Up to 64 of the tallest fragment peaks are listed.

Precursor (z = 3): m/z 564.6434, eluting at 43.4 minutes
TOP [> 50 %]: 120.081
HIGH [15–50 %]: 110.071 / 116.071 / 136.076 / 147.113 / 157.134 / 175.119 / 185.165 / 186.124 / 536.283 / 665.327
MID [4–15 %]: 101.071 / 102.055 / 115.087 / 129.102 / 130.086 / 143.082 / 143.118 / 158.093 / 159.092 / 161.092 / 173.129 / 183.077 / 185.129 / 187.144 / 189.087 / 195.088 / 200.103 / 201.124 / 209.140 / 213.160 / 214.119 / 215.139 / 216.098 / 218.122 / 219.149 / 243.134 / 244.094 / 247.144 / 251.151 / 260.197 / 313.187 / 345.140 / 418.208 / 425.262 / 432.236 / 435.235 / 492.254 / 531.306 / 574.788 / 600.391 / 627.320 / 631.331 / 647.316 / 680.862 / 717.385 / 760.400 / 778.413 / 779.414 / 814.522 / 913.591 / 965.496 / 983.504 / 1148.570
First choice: ALFVIDADHEHIAIK (probable)
PTMs: none | Error: +2.4 ppm | Explained intensity: 37% | Cleavages seen: 6 of 14
Explained peaks:
102.06  imm. E
110.07  imm. H
120.08  imm. F
129.10  y1-H2O
130.09  y1-NH3
147.11  y1
157.13  a2
185.13  b2
260.20  y2
574.79  y10++
631.33  y11++
680.86  y12++
1148.57  y10

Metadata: Protein digestion was performed with trypsin. Fragmentation was done with HCD.